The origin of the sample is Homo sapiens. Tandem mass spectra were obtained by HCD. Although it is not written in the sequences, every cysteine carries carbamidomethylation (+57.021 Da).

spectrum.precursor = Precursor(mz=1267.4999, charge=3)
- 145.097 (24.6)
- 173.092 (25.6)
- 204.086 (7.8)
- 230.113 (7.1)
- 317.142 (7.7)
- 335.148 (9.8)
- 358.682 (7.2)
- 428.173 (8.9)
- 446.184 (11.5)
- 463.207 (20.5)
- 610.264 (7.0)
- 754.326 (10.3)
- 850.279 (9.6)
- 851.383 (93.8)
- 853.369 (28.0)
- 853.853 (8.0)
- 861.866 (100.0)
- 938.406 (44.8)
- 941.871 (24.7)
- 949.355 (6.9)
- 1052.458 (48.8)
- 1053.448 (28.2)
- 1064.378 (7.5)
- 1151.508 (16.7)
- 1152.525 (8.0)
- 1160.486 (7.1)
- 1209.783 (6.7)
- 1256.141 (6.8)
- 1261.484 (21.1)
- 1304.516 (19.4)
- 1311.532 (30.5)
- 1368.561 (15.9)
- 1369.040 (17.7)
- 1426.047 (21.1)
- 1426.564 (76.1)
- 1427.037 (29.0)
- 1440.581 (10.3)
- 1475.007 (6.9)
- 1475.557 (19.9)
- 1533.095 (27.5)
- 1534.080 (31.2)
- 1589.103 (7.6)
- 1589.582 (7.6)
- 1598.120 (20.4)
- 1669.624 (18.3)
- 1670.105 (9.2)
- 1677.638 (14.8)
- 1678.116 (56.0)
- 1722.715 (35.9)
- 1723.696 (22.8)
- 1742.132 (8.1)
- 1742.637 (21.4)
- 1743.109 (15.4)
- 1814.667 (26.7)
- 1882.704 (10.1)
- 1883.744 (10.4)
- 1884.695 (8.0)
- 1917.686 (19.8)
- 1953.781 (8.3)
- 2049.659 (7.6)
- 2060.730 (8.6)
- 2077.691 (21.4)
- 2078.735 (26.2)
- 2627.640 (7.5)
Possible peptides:
1. TAGSECEDVDECEN[+0.9840]HLACPGQECVNSPGSFQCR 75%
2. TAGSECEDVDECENHLACPGQECVNSPGSFQCR selected as M+1 15%
The 1 Da shift has two readings: isotope or deamidation.
Ion assignments for the leading candidate:
mz,ion
145.097,a2
173.092,b2
230.113,b3
317.142,b4
335.148,y2
428.173,b5-H2O
446.184,b5
463.207,y3
610.264,y4
754.326,y6
850.279,b8
851.383,y7
853.369,y15-NH3++
861.866,y15++
938.406,y8
941.871,y16++
949.355,b9
1052.458,y9
1064.378,b10
1151.508,y10
1261.484,precursor-H2O+++
1304.516,y22++
1311.532,y11
1369.040,y23++
1426.564,y24++
1440.581,y12
1475.557,b26++
1589.103,y27-H2O++
1589.582,y27-NH3++
1598.120,y27++
1669.624,b30++
1678.116,y28++
1722.715,y15
1742.637,y29++
1814.667,y31++
1953.781,y17
2060.730,b18-H2O
2078.735,b18